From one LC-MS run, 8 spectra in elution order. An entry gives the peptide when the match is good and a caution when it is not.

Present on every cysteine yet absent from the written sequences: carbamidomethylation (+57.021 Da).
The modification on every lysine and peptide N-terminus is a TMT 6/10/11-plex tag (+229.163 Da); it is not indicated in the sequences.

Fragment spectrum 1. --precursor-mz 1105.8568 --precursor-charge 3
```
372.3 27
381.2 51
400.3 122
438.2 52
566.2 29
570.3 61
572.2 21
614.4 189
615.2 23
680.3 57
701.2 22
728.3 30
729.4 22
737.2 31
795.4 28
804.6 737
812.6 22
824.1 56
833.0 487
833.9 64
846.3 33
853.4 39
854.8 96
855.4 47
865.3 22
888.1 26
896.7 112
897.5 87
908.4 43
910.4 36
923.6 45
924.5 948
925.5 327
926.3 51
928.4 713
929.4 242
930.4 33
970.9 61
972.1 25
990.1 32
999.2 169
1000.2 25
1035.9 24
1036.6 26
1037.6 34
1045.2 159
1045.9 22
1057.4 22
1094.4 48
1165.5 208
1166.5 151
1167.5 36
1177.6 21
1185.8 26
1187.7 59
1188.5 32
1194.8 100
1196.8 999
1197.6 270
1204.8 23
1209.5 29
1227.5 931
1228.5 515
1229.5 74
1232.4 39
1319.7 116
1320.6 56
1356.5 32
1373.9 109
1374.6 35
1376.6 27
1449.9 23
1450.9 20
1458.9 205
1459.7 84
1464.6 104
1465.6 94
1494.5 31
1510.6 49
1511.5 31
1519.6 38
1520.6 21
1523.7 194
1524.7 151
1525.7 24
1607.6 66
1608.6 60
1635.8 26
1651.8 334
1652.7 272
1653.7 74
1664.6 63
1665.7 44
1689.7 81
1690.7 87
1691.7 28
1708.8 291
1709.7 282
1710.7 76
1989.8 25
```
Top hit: GLP(+15.99)GP(+15.99)P(+15.99)GAP(+15.99)GPQGFQGPPGEP(+15.99)GEP(+15.99)GGSGPMGPR - leaning, 65%; alternatively another sequence or form - doubtful, 35%
Fragment annotation: 1196.8 -> y25²⁺, 924.5 -> b8, 1227.5 -> y13, 804.6 -> y17²⁺, 928.4 -> y10, 1228.5 -> y13 M+1, 833.0 -> y18²⁺, 1651.8 -> b15, 925.5 -> b8 M+1, 1708.8 -> b16, 1709.7 -> b16 M+1, 1652.7 -> b15 M+1, 929.4 -> y10 M+1, 1458.9 -> y31²⁺, 1523.7 -> b14, 614.4 -> y6 or y13²⁺, 999.2 -> y21²⁺, 1045.2 -> b20²⁺, 1524.7 -> b14 M+1, 400.3 -> b2, 1319.7 -> b12, 896.7 -> y19²⁺, 1373.9 -> y29²⁺, 1194.8 -> b23²⁺, 854.8 -> b16²⁺, 1607.6 -> y17, 1664.6 -> y18, 570.3 -> b4, 1608.6 -> y17 M+1, 1320.6 -> b12 M+1, 1510.6 -> y16, 1094.4 -> b10, 1665.7 -> y18 M+1, 853.4 -> b7, 910.4 -> y10-H2O, 1037.6 -> b9, 1356.5 -> y14, 1511.5 -> y16 M+1, 1209.5 -> y13-H2O, 1376.6 -> b13, 372.3 -> a2, 1057.4 -> y11

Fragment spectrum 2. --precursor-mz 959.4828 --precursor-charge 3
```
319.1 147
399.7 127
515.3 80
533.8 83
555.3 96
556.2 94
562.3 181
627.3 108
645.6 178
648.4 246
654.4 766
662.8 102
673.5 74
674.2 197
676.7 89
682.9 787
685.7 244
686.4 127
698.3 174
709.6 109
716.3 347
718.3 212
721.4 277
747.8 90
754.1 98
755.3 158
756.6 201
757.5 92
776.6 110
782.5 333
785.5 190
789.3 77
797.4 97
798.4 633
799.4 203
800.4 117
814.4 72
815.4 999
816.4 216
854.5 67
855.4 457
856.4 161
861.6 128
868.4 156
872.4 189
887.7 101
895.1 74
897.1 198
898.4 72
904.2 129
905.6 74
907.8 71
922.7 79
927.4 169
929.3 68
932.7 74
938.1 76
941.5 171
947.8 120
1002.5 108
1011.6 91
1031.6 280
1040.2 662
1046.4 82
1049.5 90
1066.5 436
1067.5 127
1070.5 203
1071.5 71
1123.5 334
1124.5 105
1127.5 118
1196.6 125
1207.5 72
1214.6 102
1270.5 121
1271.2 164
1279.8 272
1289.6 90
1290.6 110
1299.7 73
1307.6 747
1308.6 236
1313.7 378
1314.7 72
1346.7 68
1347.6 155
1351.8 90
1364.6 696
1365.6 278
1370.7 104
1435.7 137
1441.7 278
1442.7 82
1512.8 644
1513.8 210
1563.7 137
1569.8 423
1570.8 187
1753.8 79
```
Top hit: no reliable match

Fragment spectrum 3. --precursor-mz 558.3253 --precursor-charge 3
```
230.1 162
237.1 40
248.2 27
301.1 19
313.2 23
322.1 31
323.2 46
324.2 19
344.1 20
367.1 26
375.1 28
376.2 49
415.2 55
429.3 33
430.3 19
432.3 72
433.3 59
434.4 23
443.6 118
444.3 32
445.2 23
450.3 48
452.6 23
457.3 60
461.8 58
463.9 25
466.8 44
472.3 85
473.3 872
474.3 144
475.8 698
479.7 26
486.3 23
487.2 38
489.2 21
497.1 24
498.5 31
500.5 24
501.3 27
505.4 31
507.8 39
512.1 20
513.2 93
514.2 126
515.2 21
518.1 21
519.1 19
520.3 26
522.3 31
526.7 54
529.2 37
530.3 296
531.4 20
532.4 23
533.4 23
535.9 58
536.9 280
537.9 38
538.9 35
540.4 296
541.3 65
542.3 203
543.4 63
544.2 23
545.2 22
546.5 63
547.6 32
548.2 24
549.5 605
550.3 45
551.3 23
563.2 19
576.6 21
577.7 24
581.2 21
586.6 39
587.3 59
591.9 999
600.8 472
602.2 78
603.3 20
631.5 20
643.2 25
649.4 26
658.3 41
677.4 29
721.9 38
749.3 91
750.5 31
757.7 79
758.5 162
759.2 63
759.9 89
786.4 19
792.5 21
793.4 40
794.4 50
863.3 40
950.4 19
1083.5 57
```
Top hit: unassigned

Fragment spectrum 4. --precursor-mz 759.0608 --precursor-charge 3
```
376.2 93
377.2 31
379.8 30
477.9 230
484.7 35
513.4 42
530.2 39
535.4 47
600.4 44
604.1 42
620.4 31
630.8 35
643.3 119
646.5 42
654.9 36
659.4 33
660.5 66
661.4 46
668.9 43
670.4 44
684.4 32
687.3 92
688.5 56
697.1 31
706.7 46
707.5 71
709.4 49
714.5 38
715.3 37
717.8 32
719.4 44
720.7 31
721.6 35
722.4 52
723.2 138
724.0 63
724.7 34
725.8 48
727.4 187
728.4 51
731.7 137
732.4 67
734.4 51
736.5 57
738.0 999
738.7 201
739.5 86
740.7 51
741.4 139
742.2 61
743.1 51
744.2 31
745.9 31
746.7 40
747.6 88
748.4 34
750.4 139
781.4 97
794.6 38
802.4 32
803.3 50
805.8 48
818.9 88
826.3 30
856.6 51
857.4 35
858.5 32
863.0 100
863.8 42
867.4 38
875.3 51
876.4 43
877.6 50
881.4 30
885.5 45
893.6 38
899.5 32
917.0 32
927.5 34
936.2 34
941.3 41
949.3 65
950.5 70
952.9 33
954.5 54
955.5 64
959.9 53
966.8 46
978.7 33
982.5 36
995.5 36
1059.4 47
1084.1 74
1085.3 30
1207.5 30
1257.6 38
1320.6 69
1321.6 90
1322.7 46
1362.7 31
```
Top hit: LWMAAM(+15.99)QQ(+0.98)DPVASSHK - tentative, 45%; alternatively LWMAAM(+15.99)Q(+0.98)QDPVASSHK - doubtful, 30%; alternatively LWMAAM(+15.99)QQDPVASSHK as its M+1 isotope - doubtful, 10%
Fragment annotation for the leading candidate: 477.9 -> y7²⁺, 741.4 -> y5-NH3, 750.4 -> b11-H2O²⁺, 643.3 -> b3-NH3, 376.2 -> y1, 687.3 -> y4, 1321.6 -> b9, 742.2 -> y5-NH3 M+1, 954.5 -> y7, 1322.7 -> b9 M+1, 600.4 -> y3, 513.4 -> y2, 802.4 -> b5, 377.2 -> y1 M+1

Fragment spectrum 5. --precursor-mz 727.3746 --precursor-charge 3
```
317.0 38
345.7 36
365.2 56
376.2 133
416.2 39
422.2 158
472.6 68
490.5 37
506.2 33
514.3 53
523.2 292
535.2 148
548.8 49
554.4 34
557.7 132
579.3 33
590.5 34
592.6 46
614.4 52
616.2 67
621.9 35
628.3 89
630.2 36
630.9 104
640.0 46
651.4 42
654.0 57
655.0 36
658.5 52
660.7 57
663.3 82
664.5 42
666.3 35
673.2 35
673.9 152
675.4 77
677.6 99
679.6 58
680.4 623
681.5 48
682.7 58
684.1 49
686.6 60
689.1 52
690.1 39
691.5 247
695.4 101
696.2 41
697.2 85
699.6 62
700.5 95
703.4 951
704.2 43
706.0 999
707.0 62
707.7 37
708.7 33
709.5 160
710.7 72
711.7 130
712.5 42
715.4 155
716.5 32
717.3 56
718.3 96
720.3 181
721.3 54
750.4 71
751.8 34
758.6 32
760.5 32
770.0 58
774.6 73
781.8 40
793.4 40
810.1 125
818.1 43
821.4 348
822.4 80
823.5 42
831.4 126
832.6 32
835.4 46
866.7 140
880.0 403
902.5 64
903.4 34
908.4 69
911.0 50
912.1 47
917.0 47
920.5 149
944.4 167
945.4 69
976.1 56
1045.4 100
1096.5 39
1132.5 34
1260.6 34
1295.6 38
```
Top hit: EEQSQITSQVTGQIGW(+3.99)R - fairly confident, 90%
Elemental formula: C89[13C]4H151N26[15N]O33 | Residues the ladder does not order: E1-Q3, W16-R17
Fragment annotation: 703.4 -> b4, 680.4 -> b10²⁺, 880.0 -> b14²⁺, 821.4 -> y7, 523.2 -> b7²⁺, 720.3 -> y6, 944.4 -> b6, 422.2 -> y3, 920.5 -> y8, 535.2 -> y4, 557.7 -> b8-H2O²⁺, 831.4 -> b5, 630.9 -> b9²⁺, 1045.4 -> b7, 663.3 -> y5, 822.4 -> y7 M+1, 945.4 -> b6 M+1, 616.2 -> b3, 365.2 -> y2, 721.3 -> y6 M+1, 664.5 -> y5 M+1, 1132.5 -> b8, 1260.6 -> b9, 832.6 -> b5 M+1

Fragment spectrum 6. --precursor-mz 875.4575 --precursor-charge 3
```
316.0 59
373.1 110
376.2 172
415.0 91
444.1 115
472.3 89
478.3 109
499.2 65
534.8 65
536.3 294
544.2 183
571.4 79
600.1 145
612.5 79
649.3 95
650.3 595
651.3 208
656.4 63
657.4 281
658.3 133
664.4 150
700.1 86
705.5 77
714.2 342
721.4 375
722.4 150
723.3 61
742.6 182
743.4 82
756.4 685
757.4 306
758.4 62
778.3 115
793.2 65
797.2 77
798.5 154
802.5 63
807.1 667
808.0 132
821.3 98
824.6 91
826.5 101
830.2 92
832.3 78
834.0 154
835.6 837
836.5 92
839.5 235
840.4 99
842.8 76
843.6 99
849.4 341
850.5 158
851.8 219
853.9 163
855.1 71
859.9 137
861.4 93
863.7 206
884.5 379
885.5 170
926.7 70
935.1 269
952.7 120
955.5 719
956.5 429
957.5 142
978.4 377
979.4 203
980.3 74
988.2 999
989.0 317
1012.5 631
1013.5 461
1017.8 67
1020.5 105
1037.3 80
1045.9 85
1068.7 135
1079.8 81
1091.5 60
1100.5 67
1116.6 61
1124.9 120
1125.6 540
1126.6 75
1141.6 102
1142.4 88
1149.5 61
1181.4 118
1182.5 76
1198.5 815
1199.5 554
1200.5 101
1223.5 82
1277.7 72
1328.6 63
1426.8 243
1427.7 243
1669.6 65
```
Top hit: AGSVLVQAGPW(+31.99)VGYEQANCK - fairly confident, 90%
Elemental formula: C110[13C]8H184N28[15N]2O35S | Residues the ladder does not order: A1-V4, P10-W11
Fragment annotation: 988.2 -> b17²⁺, 835.6 -> y12²⁺, 1198.5 -> y8, 955.5 -> b8, 756.4 -> b6, 807.1 -> y11²⁺, 1012.5 -> b9, 650.3 -> y3, 1199.5 -> y8 M+1, 1013.5 -> b9 M+1, 956.5 -> b8 M+1, 884.5 -> b7, 978.4 -> y6, 721.4 -> y4, 714.2 -> b12²⁺, 849.4 -> y5, 757.4 -> b6 M+1, 536.3 -> y2, 657.4 -> b5, 935.1 -> y14²⁺, 1426.8 -> b12, 1427.7 -> b12 M+1, 651.3 -> y3 M+1, 979.4 -> y6 M+1, 544.2 -> b4, 742.6 -> b13²⁺, 376.2 -> y1, 885.5 -> b7 M+1, 850.5 -> y5 M+1, 664.4 -> b11²⁺, 722.4 -> y4 M+1, 658.3 -> b5 M+1, 952.7 -> b16²⁺, 1141.6 -> y7, 649.3 -> y9²⁺, 1142.4 -> y7 M+1, 571.4 -> y7²⁺, 832.3 -> y5-NH3, 1669.6 -> y12, 1091.5 -> b10-H2O

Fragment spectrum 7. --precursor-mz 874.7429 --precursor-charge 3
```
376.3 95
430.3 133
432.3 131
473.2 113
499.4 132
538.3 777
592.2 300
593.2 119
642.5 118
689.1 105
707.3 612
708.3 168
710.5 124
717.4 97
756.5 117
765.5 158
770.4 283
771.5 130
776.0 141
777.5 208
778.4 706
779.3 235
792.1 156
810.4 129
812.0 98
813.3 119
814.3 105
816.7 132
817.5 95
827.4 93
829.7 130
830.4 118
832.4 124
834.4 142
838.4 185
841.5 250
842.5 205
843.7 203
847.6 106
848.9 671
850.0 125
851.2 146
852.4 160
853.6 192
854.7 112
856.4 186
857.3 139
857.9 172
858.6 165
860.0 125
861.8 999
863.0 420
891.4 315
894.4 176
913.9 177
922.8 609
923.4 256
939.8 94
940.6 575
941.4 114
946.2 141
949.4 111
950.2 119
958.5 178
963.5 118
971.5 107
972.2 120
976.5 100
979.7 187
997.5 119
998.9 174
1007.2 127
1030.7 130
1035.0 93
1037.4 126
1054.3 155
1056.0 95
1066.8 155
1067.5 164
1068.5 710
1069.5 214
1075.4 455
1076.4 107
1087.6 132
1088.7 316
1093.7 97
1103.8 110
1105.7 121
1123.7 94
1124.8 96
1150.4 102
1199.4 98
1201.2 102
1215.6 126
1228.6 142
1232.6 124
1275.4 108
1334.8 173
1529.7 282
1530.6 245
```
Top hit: LSPENVAGACEDGW(+15.99)LADCGSLR - fairly confident, 90%
Elemental formula: C106[13C]4H173N30[15N]O39S2 | Residues the ladder does not order: L1-S2, P3-N5, V6-A7, E11-D12, G19-R22
Fragment annotation: 1068.5 -> b9, 778.4 -> y7, 707.3 -> y6, 922.8 -> b15²⁺, 940.6 -> b7, 891.4 -> y8, 592.2 -> y5, 770.4 -> b5, 1529.7 -> b13, 1530.6 -> b13 M+1, 779.3 -> y7 M+1, 1069.5 -> b9 M+1, 958.5 -> b16²⁺, 708.3 -> y6 M+1, 765.5 -> b13²⁺, 1228.6 -> b10, 430.3 -> b2, 499.4 -> a3 or b8²⁺, 432.3 -> y4, 771.5 -> b5 M+1, 593.2 -> y5 M+1, 997.5 -> b8, 813.3 -> y14²⁺, 941.4 -> b7 M+1, 1150.4 -> y10

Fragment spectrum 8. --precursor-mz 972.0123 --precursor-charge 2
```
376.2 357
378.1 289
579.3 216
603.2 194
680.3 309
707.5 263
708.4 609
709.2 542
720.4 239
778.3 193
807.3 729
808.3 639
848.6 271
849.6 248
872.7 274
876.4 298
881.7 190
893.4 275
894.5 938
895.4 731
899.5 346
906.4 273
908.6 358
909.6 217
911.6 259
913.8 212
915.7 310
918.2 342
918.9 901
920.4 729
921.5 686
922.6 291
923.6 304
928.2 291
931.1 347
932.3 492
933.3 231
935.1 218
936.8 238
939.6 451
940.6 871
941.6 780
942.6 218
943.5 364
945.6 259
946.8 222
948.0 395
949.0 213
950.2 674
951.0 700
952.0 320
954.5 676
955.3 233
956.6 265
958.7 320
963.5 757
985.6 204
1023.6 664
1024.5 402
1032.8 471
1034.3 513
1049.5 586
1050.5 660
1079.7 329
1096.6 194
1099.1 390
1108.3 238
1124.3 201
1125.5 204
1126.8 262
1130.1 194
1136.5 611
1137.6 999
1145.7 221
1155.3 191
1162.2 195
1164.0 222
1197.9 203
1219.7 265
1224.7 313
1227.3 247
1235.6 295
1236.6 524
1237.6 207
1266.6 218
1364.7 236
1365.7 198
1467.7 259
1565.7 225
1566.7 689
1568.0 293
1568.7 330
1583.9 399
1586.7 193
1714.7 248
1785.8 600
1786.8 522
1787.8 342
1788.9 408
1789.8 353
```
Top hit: MW(+31.99)EVLESTTQTK - leaning, 65%; alternatively M(+31.99)WEVLESTTQTK - doubtful, 25%
Fragment annotation for the leading candidate: 894.5 -> y6, 920.4 -> b5, 807.3 -> b4 or y5, 1023.6 -> y7, 1136.5 -> y8 or b7, 708.4 -> b3, 1049.5 -> b6, 1024.5 -> y7 M+1, 376.2 -> y1, 680.3 -> a3, 876.4 -> y6-H2O, 1235.6 -> y9, 1364.7 -> y10, 1565.7 -> y11-NH3, 579.3 -> b2, 1237.6 -> b8, 1365.7 -> y10 M+1

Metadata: Species of origin: Mus musculus. Digestion protease: trypsin. Instrument and fragmentation method: Orbitrap Fusion Lumos, CID. Fragment m/z values are accurate only to about 0.5.